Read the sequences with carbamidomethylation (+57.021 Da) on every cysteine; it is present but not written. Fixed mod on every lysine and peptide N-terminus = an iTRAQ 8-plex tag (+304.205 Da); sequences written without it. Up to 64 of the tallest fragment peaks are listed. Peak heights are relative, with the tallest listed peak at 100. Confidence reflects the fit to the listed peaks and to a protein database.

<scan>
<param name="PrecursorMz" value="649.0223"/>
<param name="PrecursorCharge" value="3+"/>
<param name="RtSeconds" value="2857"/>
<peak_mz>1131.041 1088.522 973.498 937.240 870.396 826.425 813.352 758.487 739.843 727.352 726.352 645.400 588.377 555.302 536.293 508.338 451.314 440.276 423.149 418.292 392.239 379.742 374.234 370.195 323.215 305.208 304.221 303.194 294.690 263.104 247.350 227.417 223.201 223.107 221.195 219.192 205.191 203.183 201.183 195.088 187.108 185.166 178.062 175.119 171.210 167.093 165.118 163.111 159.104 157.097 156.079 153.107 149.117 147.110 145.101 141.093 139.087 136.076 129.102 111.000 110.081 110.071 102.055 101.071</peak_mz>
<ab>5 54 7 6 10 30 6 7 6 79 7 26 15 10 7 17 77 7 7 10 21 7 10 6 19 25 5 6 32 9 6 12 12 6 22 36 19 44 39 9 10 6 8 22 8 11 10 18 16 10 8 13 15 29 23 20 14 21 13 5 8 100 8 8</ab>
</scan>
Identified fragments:
y1: 451.314
y2: 588.377
y2 2+: 294.690
y3: 645.400
y4: 758.487
y4 2+: 379.742
b1: 392.239
b2: 555.302
b4: 727.352
b5: 826.425
b6: 973.498
b7: 1088.522
int GH-CO: 167.093
int GH: 195.088
int FD: 263.104
H immonium: 110.071
Y immonium: 136.076
Call: SYGDVFDVLGHK
Estimated confidence: 99%
PTMs: only the fixed ones
Molecular formula: C75[13C]14H137N21[15N]2O25
Monoisotopic mass: 1944.0566 Da
Explained intensity: 45%
Precursor neutral mass: 1944.045 Da

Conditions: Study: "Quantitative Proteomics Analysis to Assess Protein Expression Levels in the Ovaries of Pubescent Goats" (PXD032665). Origin (species): Capra hircus. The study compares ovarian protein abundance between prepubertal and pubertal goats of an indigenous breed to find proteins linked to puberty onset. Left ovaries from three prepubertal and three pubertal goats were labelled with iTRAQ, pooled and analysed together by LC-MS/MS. Sample conditions: strain: Anhui white goat; material: ovary; itraq mix: prepubertal and pubertal ovaries. Enzyme: trypsin. Mass spectrometer: Q Exactive HF.